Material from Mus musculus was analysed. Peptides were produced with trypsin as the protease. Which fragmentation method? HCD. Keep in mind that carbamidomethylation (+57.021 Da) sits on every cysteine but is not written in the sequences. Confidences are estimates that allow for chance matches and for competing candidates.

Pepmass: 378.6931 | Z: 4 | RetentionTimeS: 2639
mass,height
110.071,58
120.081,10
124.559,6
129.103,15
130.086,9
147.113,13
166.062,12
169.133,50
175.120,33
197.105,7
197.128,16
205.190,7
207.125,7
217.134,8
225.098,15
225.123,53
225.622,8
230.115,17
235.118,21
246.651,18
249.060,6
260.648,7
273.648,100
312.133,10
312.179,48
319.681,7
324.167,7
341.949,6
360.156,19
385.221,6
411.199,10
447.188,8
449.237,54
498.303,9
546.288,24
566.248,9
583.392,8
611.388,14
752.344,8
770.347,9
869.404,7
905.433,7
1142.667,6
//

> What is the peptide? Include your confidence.
PVVSHSPFDPHHR (0.99)

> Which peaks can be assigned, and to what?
{"110.071": "immonium H", "120.081": "immonium F", "169.133": "a2+", "175.120": "y1+", "197.105": "int SH-CO", "197.128": "b2+", "207.125": "int PH-CO", "225.098": "int SH", "225.123": "y3++", "235.118": "int PH", "260.648": "b5++", "273.648": "y4++", "312.133": "int SHS", "312.179": "y2+", "324.167": "int VSH", "360.156": "int PFD", "411.199": "int VSHS", "447.188": "int SPFD", "449.237": "y3+", "546.288": "y4+", "905.433": "y7+"}